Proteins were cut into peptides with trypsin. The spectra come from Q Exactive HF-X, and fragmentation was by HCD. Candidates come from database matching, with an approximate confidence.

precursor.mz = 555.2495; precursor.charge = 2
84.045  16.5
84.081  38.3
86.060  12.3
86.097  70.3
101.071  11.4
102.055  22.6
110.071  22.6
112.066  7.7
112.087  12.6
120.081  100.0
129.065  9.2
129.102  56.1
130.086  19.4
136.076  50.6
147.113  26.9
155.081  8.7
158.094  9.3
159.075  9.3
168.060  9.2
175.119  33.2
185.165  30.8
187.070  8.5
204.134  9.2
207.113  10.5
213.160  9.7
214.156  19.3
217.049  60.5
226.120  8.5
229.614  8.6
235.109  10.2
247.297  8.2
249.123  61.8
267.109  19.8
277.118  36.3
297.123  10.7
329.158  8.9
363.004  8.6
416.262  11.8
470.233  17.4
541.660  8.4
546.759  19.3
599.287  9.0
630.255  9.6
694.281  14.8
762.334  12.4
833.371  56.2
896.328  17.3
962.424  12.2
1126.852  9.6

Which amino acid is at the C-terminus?
It is lysine (K).

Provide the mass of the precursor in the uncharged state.
From (m/z − 1.00728) × 2 we get 1108.484 Da.

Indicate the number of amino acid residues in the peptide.
9 amino acid residues.

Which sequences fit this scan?
1) FEAYEHEGK (confidence 99%)

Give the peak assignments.
E-H2O immonium 84.045
K-NH3 immonium 84.081
E immonium 102.055
H immonium 110.071
F immonium 120.081
y1-H2O 129.102
y1-NH3 130.086
Y immonium 136.076
y1 147.113
internal-EG-CO 159.075
internal-EG 187.070
y2 204.134
internal-AY-CO 207.113
internal-AY 235.109
a2 249.123
internal-EH 267.109
b2 277.118
y4 470.233
y5 599.287
y6 762.334
y7 833.371
y8 962.424

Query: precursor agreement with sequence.
Calculated m/z 555.2485 implies an error of +1.7 ppm.

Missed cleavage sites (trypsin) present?
None present.

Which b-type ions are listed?
b2.

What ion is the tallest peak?
Identity of m/z 120.081: F immonium - the immonium ion of phenylalanine.